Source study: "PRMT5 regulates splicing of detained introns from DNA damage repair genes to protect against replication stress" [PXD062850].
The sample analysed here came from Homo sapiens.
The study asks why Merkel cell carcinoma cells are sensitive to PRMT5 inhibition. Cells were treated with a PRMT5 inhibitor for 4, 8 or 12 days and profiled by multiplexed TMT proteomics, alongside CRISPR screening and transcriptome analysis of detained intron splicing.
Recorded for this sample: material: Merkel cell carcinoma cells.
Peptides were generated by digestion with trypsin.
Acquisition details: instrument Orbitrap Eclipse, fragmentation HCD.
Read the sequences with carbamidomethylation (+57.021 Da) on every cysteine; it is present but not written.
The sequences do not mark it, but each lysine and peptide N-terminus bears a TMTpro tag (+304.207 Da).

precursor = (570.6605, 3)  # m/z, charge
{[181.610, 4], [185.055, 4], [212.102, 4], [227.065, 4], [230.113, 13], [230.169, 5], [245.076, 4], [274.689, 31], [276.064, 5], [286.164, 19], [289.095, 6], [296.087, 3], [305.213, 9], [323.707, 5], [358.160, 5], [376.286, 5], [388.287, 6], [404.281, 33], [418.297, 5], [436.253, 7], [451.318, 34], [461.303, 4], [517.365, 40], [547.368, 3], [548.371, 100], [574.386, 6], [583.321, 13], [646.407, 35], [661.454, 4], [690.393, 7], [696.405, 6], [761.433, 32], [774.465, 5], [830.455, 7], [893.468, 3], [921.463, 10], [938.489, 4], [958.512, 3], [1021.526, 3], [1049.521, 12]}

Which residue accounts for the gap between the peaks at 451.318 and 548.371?
It works out to 97.053, which fits proline (P) (residue mass 97.053).

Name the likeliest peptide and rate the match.
VLEDCQLPK (0.99)

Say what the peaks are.
int. ED-H2O (227.065), int. ED (245.076), y2++ (274.689), int. DC (276.064), int. CQ (289.095), intact tag (305.213), int. LED (358.160), a1+ (376.286), b1+ (404.281), y1+ (451.318), b2+ (517.365), y2+ (548.371), b3+ (646.407), y3+ (661.454), b4+ (761.433), a5+ (893.468), b5+ (921.463), a6+ (1021.526), b6+ (1049.521)

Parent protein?
Pericentrin (PCNT, O95613), residues 2055 to 2063.

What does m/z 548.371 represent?
The m/z 548.371 peak is y2+, meaning the last 2 residues (PK), charge 1+.

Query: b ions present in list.
b1, b2, b3, b4, b5 and b6.